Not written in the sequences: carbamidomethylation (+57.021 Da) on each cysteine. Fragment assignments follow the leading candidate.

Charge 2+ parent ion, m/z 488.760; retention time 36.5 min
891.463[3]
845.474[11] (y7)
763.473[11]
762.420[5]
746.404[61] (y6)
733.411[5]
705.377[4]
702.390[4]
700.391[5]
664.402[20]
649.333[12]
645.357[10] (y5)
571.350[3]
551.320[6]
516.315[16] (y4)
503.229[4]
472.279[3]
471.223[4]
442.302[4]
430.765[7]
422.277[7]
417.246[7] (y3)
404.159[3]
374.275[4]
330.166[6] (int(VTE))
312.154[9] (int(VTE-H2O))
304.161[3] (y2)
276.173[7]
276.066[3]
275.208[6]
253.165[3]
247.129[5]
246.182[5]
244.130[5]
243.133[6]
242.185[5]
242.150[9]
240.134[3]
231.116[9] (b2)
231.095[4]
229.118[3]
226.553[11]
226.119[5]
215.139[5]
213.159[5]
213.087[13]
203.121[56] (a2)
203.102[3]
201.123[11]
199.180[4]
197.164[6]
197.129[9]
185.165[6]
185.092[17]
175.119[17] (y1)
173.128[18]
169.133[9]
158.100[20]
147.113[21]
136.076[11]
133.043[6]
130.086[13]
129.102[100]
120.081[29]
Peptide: MVTEVIER - confident, 99%
Mods: none; Formula: C41H73N11O14S; Theoretical neutral mass: 975.5059 Da; Intensity explained: 29%; Bond coverage: 7 of 7; Source protein: DNA mismatch repair protein MutL (mutL, H9UEL6); Residues: 171-178; Species: Fervidobacterium pennivorans; Precursor neutral mass: 975.505 Da; Residues the ladder does not order: none

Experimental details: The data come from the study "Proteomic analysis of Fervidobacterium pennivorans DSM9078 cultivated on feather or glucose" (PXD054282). The sample was obtained from Fervidobacterium pennivorans DSM 9078. Digestion protease: trypsin. MS instrument: Orbitrap Exploris 480.